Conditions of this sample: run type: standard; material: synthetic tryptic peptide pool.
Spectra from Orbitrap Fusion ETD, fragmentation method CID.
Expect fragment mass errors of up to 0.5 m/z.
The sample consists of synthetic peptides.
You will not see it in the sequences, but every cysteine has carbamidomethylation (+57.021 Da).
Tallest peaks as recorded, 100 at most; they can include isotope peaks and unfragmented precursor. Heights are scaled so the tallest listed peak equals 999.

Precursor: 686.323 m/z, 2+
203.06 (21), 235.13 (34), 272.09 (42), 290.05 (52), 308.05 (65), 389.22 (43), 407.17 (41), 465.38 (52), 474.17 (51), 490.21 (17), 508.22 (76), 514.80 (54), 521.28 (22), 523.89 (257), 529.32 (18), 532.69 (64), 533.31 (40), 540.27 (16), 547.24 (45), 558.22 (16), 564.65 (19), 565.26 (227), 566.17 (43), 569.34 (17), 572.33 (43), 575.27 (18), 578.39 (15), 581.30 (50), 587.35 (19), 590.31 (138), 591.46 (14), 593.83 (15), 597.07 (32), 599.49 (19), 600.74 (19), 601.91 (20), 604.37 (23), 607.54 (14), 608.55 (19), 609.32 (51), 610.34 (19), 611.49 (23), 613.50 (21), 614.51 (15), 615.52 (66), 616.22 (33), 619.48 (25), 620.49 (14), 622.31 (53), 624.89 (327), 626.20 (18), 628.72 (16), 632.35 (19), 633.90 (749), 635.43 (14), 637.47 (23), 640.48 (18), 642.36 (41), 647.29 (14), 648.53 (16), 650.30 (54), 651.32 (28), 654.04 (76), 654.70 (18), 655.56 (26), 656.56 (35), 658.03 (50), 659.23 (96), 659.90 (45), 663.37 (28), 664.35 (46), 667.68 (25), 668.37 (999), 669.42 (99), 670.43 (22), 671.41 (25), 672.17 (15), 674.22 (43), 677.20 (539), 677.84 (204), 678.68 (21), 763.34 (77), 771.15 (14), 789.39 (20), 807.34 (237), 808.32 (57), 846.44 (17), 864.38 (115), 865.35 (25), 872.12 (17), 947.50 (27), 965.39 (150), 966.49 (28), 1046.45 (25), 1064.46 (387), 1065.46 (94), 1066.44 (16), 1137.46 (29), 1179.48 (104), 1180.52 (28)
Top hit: HPATGTPTTTVDSS
Estimated probability: 0.99
PTMs: none | Elemental formula: C56H90N16O24 | Monoisotopic mass: 1370.6314 Da | Explained intensity: 54% | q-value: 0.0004 | Neutral mass: 1370.631 Da | Cleavage: one end was not made by the enzyme | Order not fixed by the main ion series: H1-P2, A3-T6, P7-T8, T10-V11
Fragment annotation:
308.05 → y3 +DSS
508.22 → y5 +TV
609.32 → y6 +T
807.34 → y8 +PT
1137.46 → y12
235.13 → b2 +HP
565.26 → b6
763.34 → b8 +PT
864.38 → b9 +T
1064.46 → b11 +TV
1179.48 → b12 +D
590.31 → b12^2+
633.90 → b13^2+ +S
290.05 → y3-18
789.39 → y8-18
547.24 → b6-18
1046.45 → b11-18
523.89 → b11-18^2+
624.89 → b13-18^2+
965.39 → y10 or b10
677.20 → prec-18^2+
566.17 → b6 M+1
610.34 → y6 M+1
808.32 → y8 M+1
865.35 → b9 M+1
1065.46 → b11 M+1
1180.52 → b12 M+1